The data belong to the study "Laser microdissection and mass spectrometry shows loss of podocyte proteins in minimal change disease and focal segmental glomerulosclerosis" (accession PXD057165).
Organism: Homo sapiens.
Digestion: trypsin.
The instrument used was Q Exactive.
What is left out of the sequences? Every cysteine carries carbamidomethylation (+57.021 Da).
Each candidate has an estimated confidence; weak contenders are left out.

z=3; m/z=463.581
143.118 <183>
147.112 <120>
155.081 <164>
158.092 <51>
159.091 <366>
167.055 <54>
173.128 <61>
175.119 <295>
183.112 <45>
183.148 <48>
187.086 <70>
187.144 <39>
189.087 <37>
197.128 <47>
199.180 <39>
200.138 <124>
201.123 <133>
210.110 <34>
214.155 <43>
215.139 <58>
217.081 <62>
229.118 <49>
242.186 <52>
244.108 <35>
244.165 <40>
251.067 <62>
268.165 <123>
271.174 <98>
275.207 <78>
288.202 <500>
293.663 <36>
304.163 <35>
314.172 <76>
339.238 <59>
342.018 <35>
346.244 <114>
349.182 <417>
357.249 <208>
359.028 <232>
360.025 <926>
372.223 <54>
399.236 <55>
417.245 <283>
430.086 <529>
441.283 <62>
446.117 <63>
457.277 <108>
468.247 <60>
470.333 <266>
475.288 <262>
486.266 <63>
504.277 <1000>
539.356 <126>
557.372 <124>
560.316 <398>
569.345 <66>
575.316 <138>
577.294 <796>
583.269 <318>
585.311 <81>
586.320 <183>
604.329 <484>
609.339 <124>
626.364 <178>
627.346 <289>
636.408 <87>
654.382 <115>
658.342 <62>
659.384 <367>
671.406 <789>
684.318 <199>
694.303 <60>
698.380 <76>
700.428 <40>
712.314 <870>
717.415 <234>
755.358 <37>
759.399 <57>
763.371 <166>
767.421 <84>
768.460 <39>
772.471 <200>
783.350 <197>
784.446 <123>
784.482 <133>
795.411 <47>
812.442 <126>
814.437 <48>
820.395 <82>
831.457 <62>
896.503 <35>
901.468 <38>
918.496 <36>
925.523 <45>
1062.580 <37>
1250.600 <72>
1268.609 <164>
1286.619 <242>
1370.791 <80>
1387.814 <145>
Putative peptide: AK[+14.0157]INQGWLDSSR
Chance of being right: 0.85
Not ruled out: none
Mods: methylation on K2; Formula: C60H97N19O19; Monoisotopic mass: 1387.7208 Da; Matched intensity: 18%; Bond coverage: 8 of 11; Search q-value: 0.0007; Protein: Fermitin family homolog 2 (FERMT2, Q96AC1); Protein positions: 246-257; Species: Homo sapiens; Neutral mass: 1387.721 Da; Order taken from the database: A1-K2, I3-N4
Peak assignments: 158.092 (y(1)-NH3), 159.091 (W immonium), 175.119 (y(1)), 197.128 (b(2)-NH3), 214.155 (b(2)), 349.182 (y(3)), 441.283 (b(4)), 569.345 (b(5)), 577.294 (y(5)), 609.339 (b(6)-NH3), 626.364 (b(6)), 763.371 (y(6)), 784.446 (a(7)), 795.411 (b(7)-NH3), 812.442 (b(7)), 820.395 (y(7)), 925.523 (b(8))